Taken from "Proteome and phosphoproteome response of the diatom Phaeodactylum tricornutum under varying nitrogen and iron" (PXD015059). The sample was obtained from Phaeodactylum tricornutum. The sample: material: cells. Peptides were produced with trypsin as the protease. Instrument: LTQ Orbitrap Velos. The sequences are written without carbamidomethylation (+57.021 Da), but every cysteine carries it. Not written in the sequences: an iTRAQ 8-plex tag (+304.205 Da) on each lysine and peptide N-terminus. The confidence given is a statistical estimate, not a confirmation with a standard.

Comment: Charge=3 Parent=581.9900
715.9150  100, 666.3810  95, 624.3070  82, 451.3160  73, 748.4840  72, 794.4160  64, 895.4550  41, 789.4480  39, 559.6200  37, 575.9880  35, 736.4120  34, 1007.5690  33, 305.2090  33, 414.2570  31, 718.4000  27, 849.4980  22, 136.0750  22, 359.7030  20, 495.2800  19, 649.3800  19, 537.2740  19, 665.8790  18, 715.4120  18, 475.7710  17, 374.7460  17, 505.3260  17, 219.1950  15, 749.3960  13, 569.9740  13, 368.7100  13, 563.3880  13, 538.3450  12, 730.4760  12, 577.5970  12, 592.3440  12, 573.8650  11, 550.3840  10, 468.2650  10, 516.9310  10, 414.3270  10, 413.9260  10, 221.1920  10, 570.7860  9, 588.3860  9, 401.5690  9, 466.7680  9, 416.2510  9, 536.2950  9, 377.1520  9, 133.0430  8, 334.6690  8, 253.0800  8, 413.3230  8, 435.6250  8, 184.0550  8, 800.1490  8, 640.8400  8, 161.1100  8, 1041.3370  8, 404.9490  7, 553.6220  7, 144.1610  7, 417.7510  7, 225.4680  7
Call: GSSLSLTGISFTGGR - 99%
PTMs: only the fixed ones
Molecular formula: C68[13C]7H126N21[15N]O25
Calculated mass: 1742.9470 Da
Precursor mass error: +0.7 ppm
Explained intensity: 31%
Backbone bonds with an ion: 8 of 14
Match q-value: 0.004
Taxon: Phaeodactylum tricornutum
Observed mass: 1742.948 Da
Order not fixed by the main ion series: G1-S3, F11-R15
Identified fragments:
m/z 624.31: y6+
m/z 794.42: y8+
m/z 895.46: y9+
m/z 575.99: prec-H2O+++
m/z 736.41: b5+
m/z 1007.57: b8+
m/z 305.21: intact tag
m/z 718.40: b5-H2O+
m/z 849.50: b6+
m/z 649.38: b4+
m/z 537.27: y5+
m/z 536.30: b3+